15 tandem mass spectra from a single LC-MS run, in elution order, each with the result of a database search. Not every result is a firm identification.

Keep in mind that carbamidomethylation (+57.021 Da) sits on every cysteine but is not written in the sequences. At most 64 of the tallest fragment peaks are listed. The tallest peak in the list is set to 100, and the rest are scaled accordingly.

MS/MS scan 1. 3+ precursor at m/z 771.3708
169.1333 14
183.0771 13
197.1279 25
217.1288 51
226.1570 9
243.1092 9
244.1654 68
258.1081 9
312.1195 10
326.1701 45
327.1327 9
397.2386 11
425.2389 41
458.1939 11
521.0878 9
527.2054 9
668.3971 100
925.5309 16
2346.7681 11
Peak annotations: 244.1654 = y2 | 668.3971 = y6 | 925.5309 = y9 | 458.1939 = b4 | 226.1570 = y2-H2O | 183.0771 = b2-H2O | 312.1195 = b3-H2O | 527.2054 = b5-H2O | 169.1333 = internal-PV-CO | 197.1279 = internal-PV | 243.1092 = internal-QN | 258.1081 = internal-EQ | 326.1701 = internal-PVE | 425.2389 = internal-PVEV
Ranked matches:
#1 EAEQSQNQAGETNGSIPVEVPK, weak, 60%

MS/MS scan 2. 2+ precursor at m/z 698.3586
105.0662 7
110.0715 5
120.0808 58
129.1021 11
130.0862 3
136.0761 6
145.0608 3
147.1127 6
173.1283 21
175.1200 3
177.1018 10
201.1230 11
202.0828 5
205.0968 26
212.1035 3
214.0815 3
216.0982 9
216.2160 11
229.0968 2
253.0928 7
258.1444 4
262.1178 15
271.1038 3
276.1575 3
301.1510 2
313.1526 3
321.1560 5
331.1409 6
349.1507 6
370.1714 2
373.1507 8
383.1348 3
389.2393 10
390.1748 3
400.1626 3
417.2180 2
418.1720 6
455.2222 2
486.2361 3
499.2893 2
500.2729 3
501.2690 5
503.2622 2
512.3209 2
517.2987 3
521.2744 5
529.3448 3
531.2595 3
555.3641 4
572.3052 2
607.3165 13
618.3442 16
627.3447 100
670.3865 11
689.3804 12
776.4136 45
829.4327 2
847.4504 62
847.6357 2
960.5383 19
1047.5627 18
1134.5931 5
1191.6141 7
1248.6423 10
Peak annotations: 147.1127 = y1 | 276.1575 = y2 | 389.2393 = y3 | 517.2987 = y4 | 618.3442 = y5 | 689.3804 = y6 | 776.4136 = y7 | 847.4504 = y8 | 960.5383 = y9 | 1047.5627 = y10 | 1134.5931 = y11 | 1191.6141 = y12 | 1248.6423 = y13 | 205.0968 = b2 | 262.1178 = b3 | 349.1507 = b4 | 129.1021 = y1-H2O | 130.0862 = y1-NH3 | 258.1444 = y2-H2O | 499.2893 = y4-H2O | 500.2729 = y4-NH3 | 829.4327 = y8-H2O | 331.1409 = b4-H2O | 418.1720 = b5-H2O | 531.2595 = b6-H2O | 177.1018 = a2 | 321.1560 = a4 | 145.0608 = internal-GS | 173.1283 = internal-SL-CO | 201.1230 = internal-SL | 202.0828 = internal-GGS | 301.1510 = internal-ATQ | 120.0808 = imm. F
Ranked matches:
#1 FGGSSLASATQLEK, very strong, 99%
Modified residues: none | Calculated mass: 1394.7042 Da | Species: Streptococcus mutans

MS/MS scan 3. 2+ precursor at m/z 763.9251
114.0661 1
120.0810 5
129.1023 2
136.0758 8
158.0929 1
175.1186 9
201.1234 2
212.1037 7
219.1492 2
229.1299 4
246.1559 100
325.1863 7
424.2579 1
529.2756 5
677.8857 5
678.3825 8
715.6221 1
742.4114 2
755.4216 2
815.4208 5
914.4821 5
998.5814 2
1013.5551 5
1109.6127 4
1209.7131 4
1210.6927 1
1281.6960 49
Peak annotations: 175.1186 = y1 | 246.1559 = y2 | 529.2756 = y5 | 677.8857 = y12(2+) | 998.5814 = b9 | 1281.6960 = b12 | 158.0929 = y1-NH3 | 229.1299 = y2-NH3 | 815.4208 = y7-NH3 | 914.4821 = y8-NH3 | 1013.5551 = y9-NH3 | 678.3825 = b7-NH3 | 755.4216 = prec-NH3(2+) | 212.1037 = internal-PN | 325.1863 = internal-PNL | 424.2579 = internal-PNLV | 120.0810 = imm. F
Ranked matches:
#1 ATPNLVVFRPADAR, strong, 90%
Modified residues: none | Calculated mass: 1525.8365 Da | Species: Streptococcus mutans

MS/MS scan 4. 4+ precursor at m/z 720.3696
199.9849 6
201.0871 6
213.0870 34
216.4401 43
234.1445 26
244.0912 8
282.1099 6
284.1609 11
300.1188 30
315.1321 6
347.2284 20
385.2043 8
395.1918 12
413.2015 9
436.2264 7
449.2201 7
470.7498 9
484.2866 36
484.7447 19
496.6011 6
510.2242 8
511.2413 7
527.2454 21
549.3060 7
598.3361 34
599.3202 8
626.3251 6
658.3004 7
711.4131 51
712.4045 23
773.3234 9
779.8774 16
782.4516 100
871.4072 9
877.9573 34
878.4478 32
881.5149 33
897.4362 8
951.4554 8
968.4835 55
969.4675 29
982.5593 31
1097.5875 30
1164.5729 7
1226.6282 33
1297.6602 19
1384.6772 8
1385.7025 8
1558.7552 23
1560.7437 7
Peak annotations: 234.1445 = y2 | 347.2284 = y3 | 484.2866 = y4 | 598.3361 = y5 | 711.4131 = y6 | 782.4516 = y7 | 881.5149 = y8 | 982.5593 = y9 | 1097.5875 = y10 | 549.3060 = y10(2+) | 1226.6282 = y11 | 1297.6602 = y12 | 1558.7552 = y15 | 779.8774 = y15(2+) | 877.9573 = y17(2+) | 201.0871 = internal-AE | 213.0870 = internal-PD | 282.1099 = internal-PDS-H2O | 284.1609 = internal-PVS | 300.1188 = internal-PDS | 413.2015 = internal-PDSI | 436.2264 = internal-ALNH | 527.2454 = internal-PDSIN
Ranked matches:
#1 GVPDSINKQNAPVSSSAEDTVALNHLSK, strong, 90%
Modified residues: none | Calculated mass: 2877.4468 Da | Species: Streptococcus mutans

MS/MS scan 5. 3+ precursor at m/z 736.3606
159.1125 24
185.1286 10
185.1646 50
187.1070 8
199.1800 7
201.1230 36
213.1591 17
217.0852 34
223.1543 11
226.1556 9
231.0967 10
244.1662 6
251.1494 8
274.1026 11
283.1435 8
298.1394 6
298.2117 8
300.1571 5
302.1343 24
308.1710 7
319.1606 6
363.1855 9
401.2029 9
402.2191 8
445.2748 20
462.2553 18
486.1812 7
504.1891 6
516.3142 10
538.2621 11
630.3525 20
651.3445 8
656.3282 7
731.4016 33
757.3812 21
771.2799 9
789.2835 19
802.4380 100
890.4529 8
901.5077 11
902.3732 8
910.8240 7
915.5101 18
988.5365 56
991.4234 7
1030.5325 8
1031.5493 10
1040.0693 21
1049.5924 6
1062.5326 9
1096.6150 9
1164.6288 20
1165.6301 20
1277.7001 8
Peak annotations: 445.2748 = y4 | 516.3142 = y5 | 630.3525 = y6 | 731.4016 = y7 | 802.4380 = y8 | 901.5077 = y9 | 988.5365 = y10 | 274.1026 = b3 | 504.1891 = b5 | 991.4234 = b10 | 486.1812 = b5-H2O | 789.2835 = b8-H2O | 902.3732 = b9-H2O | 401.2029 = internal-TIAD
Ranked matches:
#1 SGETEDSTIADISVATNAGQIK, strong, 90%
Modified residues: none | Calculated mass: 2206.0601 Da | Species: Streptococcus mutans
Probable co-eluting peptide: IVTEAVHIATTGRPGPVVIDLPKDVSEK [z=4] - 213.1591 = b2 | 363.1855 = y3 | 462.2553 = y4 | 915.5101 = y8 | 1030.5325 = y9

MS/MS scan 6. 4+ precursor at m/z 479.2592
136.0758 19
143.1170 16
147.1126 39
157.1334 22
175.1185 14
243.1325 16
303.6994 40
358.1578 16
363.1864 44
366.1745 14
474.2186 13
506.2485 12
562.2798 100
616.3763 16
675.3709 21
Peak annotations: 147.1126 = y1 | 363.1864 = y3 | 562.2798 = y5 | 675.3709 = y6 | 474.2186 = y4-NH3 | 243.1325 = internal-LE | 358.1578 = internal-LED
Ranked matches:
#1 QKAEQLLEDLAIAQSEK, strong, 90%
Modified residues: none | Calculated mass: 1913.0106 Da | Species: Streptococcus mutans

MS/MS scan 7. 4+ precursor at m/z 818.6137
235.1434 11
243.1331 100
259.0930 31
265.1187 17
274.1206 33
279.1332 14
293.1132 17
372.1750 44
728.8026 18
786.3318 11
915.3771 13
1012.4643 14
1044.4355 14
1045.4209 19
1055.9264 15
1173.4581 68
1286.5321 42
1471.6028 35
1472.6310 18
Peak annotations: 786.3318 = y6 | 915.3771 = y7 | 1173.4581 = y9 | 1286.5321 = y10 | 1471.6028 = y12 | 243.1331 = b2 | 372.1750 = b3 | 259.0930 = internal-EE | 265.1187 = internal-EY-CO | 293.1132 = internal-EY
Ranked matches:
#1 IEEYVETEEHEEGLINAIEEERHEEES, strong, 90%
Modified residues: none | Calculated mass: 3270.4324 Da | Species: Streptococcus mutans

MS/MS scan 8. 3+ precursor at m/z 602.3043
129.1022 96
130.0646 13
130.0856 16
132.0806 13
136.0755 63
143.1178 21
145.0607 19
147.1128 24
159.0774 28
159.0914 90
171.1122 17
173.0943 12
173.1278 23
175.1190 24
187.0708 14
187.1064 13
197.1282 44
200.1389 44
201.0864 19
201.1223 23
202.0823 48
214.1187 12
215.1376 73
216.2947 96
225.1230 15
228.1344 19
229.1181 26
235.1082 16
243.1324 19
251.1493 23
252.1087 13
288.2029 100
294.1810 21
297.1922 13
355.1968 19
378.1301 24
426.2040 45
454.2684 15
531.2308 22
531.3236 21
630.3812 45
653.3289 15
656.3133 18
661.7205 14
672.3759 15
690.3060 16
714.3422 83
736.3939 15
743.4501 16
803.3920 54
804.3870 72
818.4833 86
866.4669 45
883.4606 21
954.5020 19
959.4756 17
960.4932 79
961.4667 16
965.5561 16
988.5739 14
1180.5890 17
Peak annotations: 147.1128 = y1 | 294.1810 = y2 | 736.3939 = y7 | 883.4606 = y8 | 954.5020 = y9 | 714.3422 = b6 | 426.2040 = b7(2+) | 129.1022 = y1-H2O | 130.0856 = y1-NH3 | 235.1082 = b4-NH3(2+)
Ranked matches:
#1 DRVDDLHAFLSANGFK, strong, 90%
Modified residues: none | Calculated mass: 1803.8904 Da | Species: Streptococcus mutans

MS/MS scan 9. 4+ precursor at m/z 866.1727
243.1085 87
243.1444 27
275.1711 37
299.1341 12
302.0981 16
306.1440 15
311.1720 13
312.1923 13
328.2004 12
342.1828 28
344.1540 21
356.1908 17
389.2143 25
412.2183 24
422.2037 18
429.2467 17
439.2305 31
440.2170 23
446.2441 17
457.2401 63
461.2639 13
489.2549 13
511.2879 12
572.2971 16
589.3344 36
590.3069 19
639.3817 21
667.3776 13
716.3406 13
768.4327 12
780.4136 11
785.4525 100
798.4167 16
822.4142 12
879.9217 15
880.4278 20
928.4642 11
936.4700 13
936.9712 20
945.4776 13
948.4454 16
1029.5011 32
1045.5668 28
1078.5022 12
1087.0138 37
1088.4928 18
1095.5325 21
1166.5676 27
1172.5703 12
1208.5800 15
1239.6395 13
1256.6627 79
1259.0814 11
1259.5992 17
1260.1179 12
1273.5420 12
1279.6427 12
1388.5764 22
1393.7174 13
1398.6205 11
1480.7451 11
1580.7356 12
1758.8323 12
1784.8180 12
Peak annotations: 275.1711 = y2 | 389.2143 = y3 | 589.3344 = y5 | 785.4525 = y7 | 1045.5668 = y9 | 1256.6627 = y11 | 1393.7174 = y12 | 1480.7451 = y13 | 822.4142 = y14(2+) | 1758.8323 = y15 | 879.9217 = y15(2+) | 936.4700 = y16(2+) | 1029.5011 = y18(2+) | 1087.0138 = y19(2+) | 1208.5800 = y22(2+) | 1259.0814 = y23(2+) | 243.1085 = b3 | 356.1908 = b4 | 457.2401 = b5 | 667.3776 = b7 | 798.4167 = b8 | 945.4776 = b9 | 572.2971 = y5-NH3 | 768.4327 = y7-NH3 | 1239.6395 = y11-NH3 | 1078.5022 = y19-NH3(2+) | 439.2305 = b5-H2O | 440.2170 = b5-NH3 | 780.4136 = b8-H2O | 928.4642 = b9-NH3 | 1172.5703 = b12-H2O | 328.2004 = a4 | 429.2467 = a5 | 639.3817 = a7 | 243.1444 = internal-NK | 302.0981 = internal-DGE | 306.1440 = internal-FTG | 312.1923 = internal-LTP | 342.1828 = internal-PIM | 489.2549 = internal-PIMF | 511.2879 = internal-PVSLN | 880.4278 = y15(2+)+i | 936.9712 = y16(2+)+i
Ranked matches:
#1 GGQLTPIMFTGSVDGEIDYSHPNPYPVSLNKQ, very strong, 99%
Modified residues: none | Calculated mass: 3460.6609 Da | Species: Streptococcus mutans

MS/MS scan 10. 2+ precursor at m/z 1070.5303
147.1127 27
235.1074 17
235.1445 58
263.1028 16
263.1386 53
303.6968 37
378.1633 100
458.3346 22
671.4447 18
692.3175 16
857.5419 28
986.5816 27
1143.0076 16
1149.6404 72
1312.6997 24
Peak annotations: 147.1127 = y1 | 458.3346 = y4 | 671.4447 = y6 | 857.5419 = y8 | 986.5816 = y9 | 1149.6404 = y10 | 1312.6997 = y11 | 263.1386 = b2 | 378.1633 = b3 | 235.1445 = a2 | 235.1074 = internal-FS | 263.1028 = internal-DF
Ranked matches:
#1 VYDFSDTYYESVNVVIVK, very strong, 99%
Modified residues: none | Calculated mass: 2139.0412 Da | Species: Streptococcus mutans

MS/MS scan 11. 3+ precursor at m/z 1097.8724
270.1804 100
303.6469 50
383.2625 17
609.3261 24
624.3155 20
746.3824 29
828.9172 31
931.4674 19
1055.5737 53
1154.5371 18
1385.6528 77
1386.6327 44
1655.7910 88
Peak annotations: 624.3155 = y5 | 931.4674 = y8 | 1385.6528 = y12 | 270.1804 = b3 | 383.2625 = b4
Ranked matches:
#1 GLVLINSVGVIDGDYYNNPNNEGHIFAQMK, weak, 60%

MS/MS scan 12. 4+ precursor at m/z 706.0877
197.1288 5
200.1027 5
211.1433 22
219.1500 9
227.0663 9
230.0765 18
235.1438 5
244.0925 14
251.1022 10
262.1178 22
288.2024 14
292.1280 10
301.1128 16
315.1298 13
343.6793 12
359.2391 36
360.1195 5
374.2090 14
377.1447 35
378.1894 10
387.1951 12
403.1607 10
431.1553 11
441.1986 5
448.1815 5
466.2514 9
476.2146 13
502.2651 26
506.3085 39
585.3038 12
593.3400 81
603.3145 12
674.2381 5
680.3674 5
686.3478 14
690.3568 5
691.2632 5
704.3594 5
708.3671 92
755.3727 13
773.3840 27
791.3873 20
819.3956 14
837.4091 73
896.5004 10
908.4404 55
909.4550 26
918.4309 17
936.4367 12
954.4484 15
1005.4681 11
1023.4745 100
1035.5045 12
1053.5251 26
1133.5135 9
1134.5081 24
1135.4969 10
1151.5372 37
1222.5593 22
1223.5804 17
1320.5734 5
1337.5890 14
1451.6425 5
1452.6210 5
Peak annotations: 288.2024 = y2 | 359.2391 = y3 | 506.3085 = y4 | 593.3400 = y5 | 708.3671 = y6 | 837.4091 = y7 | 908.4404 = y8 | 1023.4745 = y9 | 1151.5372 = y10 | 1222.5593 = y11 | 1337.5890 = y12 | 1451.6425 = y13 | 690.3568 = y6-H2O | 819.3956 = y7-H2O | 1005.4681 = y9-H2O | 1133.5135 = y10-H2O | 1134.5081 = y10-NH3 | 1320.5734 = y12-NH3 | 197.1288 = internal-VP | 200.1027 = internal-AQ | 211.1433 = internal-PI | 230.0765 = internal-ND | 244.0925 = internal-QD | 251.1022 = internal-SY | 262.1178 = internal-FN | 292.1280 = internal-YQ | 301.1128 = internal-NDA | 315.1298 = internal-DAQ | 374.2090 = internal-PIY | 377.1447 = internal-FND | 448.1815 = internal-FNDA | 476.2146 = internal-VFND | 502.2651 = internal-PIYQ | 603.3145 = internal-PIYQT | 704.3594 = internal-PIYQTT
Ranked matches:
#1 AVPIYQTTSYVFNDAQDAEDSFALR, very strong, 99%
Modified residues: none | Calculated mass: 2820.3243 Da | Species: Streptococcus mutans

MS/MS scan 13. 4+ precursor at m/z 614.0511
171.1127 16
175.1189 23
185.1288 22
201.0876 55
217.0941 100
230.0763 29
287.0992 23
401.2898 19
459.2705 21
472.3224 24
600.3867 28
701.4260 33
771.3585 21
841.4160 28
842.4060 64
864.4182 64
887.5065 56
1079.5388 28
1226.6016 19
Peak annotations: 175.1189 = y1 | 401.2898 = y3 | 472.3224 = y4 | 600.3867 = y5 | 701.4260 = y6 | 887.5065 = y7 | 230.0763 = b2 | 287.0992 = b3
Ranked matches:
#1 DNGYAVGGFNTNNLEWTQAILR, strong, 90%
Modified residues: none | Calculated mass: 2452.1771 Da | Species: Streptococcus mutans

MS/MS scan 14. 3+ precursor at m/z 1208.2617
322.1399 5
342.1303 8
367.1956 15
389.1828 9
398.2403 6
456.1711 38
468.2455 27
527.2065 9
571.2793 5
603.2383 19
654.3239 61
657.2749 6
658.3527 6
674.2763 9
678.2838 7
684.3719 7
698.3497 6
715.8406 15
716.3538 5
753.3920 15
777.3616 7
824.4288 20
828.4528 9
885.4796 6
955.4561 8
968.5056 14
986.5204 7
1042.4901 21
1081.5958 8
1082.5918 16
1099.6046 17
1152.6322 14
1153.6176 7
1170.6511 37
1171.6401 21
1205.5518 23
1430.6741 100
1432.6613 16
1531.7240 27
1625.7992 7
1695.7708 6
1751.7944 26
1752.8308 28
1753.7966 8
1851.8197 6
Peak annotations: 367.1956 = y3 | 468.2455 = y4 | 654.3239 = y5 | 753.3920 = y6 | 824.4288 = y7 | 955.4561 = y8 | 1042.4901 = y9 | 1205.5518 = y10 | 1430.6741 = y12 | 715.8406 = y12(2+) | 1531.7240 = y13 | 1751.7944 = y15 | 398.2403 = b4 | 658.3527 = b6 | 828.4528 = b8 | 885.4796 = b9 | 986.5204 = b10 | 1099.6046 = b11 | 1170.6511 = b12 | 1625.7992 = b16 | 698.3497 = b7-NH3 | 968.5056 = b10-H2O | 1081.5958 = b11-H2O | 1082.5918 = b11-NH3 | 1152.6322 = b12-H2O | 1153.6176 = b12-NH3 | 322.1399 = internal-GYT | 342.1303 = internal-PDE | 389.1828 = internal-PQY | 456.1711 = internal-PDEN | 603.2383 = internal-PDENF | 678.2838 = internal-PQYSMA
Ranked matches:
#1 LGINPYGLGTIAPDENFVGYTPQYSMAVWTGYK, very strong, 99%
Modified residues: none | Calculated mass: 3621.7490 Da | Species: Streptococcus mutans

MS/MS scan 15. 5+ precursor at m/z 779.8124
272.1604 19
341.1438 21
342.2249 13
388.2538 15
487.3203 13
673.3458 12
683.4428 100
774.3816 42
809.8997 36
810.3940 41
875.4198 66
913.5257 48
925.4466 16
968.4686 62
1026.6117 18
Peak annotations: 388.2538 = y3 | 487.3203 = y4 | 683.4428 = y6 | 342.2249 = y6(2+) | 913.5257 = y8 | 1026.6117 = y9 | 272.1604 = internal-SIA | 341.1438 = internal-PNE
Ranked matches:
#1 SVIDSIADYLDGDLNKIVYTPNEYAVLTEPVVLQK, weak, 60%

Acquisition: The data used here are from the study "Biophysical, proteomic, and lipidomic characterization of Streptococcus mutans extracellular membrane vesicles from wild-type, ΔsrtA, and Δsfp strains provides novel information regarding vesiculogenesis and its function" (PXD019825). This sample is of Streptococcus mutans serotype C origin. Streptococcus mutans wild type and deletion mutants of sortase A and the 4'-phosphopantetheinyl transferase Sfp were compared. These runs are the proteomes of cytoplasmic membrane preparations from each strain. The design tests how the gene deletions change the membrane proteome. Sample conditions: material: cytoplasmic membrane; medium: Terleckyj defined medium; genotype: srtA deletion. Digestion enzyme: trypsin. Acquisition instrument: Q Exactive HF.